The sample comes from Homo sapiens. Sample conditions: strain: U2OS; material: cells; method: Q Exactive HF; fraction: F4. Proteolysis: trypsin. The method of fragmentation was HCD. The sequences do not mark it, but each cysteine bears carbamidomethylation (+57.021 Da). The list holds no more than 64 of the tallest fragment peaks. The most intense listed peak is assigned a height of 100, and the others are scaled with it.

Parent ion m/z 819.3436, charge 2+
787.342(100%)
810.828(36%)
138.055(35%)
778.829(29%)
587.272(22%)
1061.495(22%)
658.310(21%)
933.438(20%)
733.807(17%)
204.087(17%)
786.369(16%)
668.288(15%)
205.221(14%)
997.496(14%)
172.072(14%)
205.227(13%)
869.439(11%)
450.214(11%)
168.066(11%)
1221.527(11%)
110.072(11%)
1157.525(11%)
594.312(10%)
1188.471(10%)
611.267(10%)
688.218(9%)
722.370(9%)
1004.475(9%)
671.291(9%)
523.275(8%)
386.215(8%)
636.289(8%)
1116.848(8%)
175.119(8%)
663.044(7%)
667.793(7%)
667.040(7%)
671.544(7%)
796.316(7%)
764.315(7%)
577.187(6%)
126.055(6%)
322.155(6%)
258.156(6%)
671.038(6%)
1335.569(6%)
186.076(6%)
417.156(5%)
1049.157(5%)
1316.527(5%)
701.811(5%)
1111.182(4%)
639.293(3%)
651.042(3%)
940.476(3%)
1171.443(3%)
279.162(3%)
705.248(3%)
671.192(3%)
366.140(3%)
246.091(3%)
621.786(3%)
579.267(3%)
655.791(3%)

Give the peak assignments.
787.342  parent-CH4SO 2+
810.828  parent-NH3 2+
587.272  y4
1061.495  y9
658.310  y5
933.438  y7
733.807  y12 2+
786.369  y6
668.288  y11 2+
997.496  y9-CH4SO
172.072  b2
869.439  y7-CH4SO
450.214  y3
1221.527  y10
110.072  imm. H
1157.525  y10-CH4SO
594.312  y5-CH4SO
1188.471  b11
611.267  y10 2+
688.218  b7-NH3
722.370  y6-CH4SO
1004.475  y8
523.275  y4-CH4SO
386.215  y3-CH4SO
636.289  y11-CH4SO 2+
175.119  y1
577.187  b5
322.155  y2
258.156  y2-CH4SO
1335.569  y11
417.156  b4
1316.527  b12
701.811  y12-CH4SO 2+
940.476  y8-CH4SO
1171.443  b11-NH3
705.248  b7
246.091  internal-NM
579.267  y10-CH4SO 2+

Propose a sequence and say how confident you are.
GNMNCGAFQAHQM(ox)R
Estimated probability: 0.99
Not ruled out: n/a

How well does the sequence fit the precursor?
With a calculated m/z of 819.3401, the error comes to +4.2 ppm.